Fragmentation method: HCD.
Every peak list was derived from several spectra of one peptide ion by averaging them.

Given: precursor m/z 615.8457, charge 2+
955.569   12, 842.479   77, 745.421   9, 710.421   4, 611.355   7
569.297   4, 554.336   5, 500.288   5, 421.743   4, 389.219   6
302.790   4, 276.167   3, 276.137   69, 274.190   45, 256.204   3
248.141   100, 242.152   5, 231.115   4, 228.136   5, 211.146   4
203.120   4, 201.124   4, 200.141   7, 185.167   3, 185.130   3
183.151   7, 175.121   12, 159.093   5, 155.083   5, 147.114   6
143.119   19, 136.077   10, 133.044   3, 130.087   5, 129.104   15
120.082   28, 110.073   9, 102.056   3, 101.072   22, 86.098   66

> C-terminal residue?
Residue: arginine (R).

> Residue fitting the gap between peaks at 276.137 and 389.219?
The gap is 113.082, which matches leucine or isoleucine (L/I), residue mass 113.084.

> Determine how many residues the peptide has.
Residue count: 11.

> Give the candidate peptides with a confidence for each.
[Carbamidomethyl]-AFLPGSLVDVR, 99%

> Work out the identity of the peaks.
248.141 a2+ | 842.479 b8+ | 276.137 b2+ | 86.098 L/I immonium | 274.190 y2+ | 120.082 F immonium | 101.072 a1+ | 955.569 y9+ | 175.121 y1+ | 745.421 y7+ | 183.151 internal LP-CO | 389.219 b3+ | 155.083 internal PG | 211.146 internal LP | 421.743 y8++ | 569.297 internal PGSLVD | 201.124 internal SL

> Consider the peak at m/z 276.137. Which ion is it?
Assignment for m/z 276.137: b2+, i.e. the first 2 residues (AF), charge 1+.

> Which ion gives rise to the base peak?
For m/z 248.141, the assignment is a2+: the first 2 residues (AF), charge 1+, minus CO.

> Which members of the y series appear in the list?
y1, y2, y7, y8 and y9.